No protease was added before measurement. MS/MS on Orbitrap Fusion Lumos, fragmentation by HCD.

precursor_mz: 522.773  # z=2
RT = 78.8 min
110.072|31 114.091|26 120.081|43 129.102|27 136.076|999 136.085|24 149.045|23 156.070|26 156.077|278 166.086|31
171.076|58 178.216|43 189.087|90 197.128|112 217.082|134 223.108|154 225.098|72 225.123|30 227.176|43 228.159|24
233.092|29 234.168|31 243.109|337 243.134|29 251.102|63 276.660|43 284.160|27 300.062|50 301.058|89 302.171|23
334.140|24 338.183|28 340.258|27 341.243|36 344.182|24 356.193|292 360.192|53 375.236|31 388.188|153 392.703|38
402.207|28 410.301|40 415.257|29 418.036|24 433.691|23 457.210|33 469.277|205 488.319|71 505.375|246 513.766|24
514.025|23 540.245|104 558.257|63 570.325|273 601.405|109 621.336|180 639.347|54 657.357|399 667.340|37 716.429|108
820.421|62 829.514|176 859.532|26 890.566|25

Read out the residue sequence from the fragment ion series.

The precursor at m/z 522.773, charge 2+, has a neutral mass of 1043.531 Da.

y series from the C-terminal end, starting value H2O + H+ (19.018):
y1 156.077: +137.059 = H
y2 243.109: +87.032 = S
y3 356.193: +113.084 = L/I
y4 469.277: +113.084 = L/I
y5 570.325: +101.048 = T
y6 657.357: +87.032 = S
y7 820.421: +163.064 = Y
Delta (MH+ - last y): 224.12 = an unassigned stretch

b ladder from the N-terminus, baseline proton = 1.007:
b ion 225.123: +224.116 = an unassigned stretch
b ion 388.188: +163.065 = Y

These steps get as far as {224.116}YSTLLSH, leaving the gaps open. Any L could be I.

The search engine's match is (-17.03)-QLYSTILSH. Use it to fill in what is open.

Gap 224.116 -> (-17.03)-QL (224.116)
Calculated mass 1043.529 Da; observed 1043.531 Da.

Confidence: 0.99
Labelled peaks: 136.08 (Imm-Y), 657.36 (y6), 243.11 (y2), 356.19 (y3), 156.08 (y1), 570.33 (y5), 469.28 (y4), 223.11 (internal-YS-CO), 388.19 (b3), 197.13 (a2), 189.09 (internal-ST), 225.10 (y2-H2O), 251.10 (internal-YS), 558.26 (b5-H2O), 820.42 (y7), 171.08 (internal-ST-H2O), 639.35 (y6-H2O), 360.19 (a3), 276.66 (y5-H2O^2+), 227.18 (internal-IL), 457.21 (b4-H2O), 110.07 (Imm-H), 225.12 (b2), 233.09 (internal-YS-H2O), 415.26 (internal-STIL), 338.18 (y3-H2O), 284.16 (internal-STI-H2O), 513.77 (prec-H2O^2+), 302.17 (internal-STI)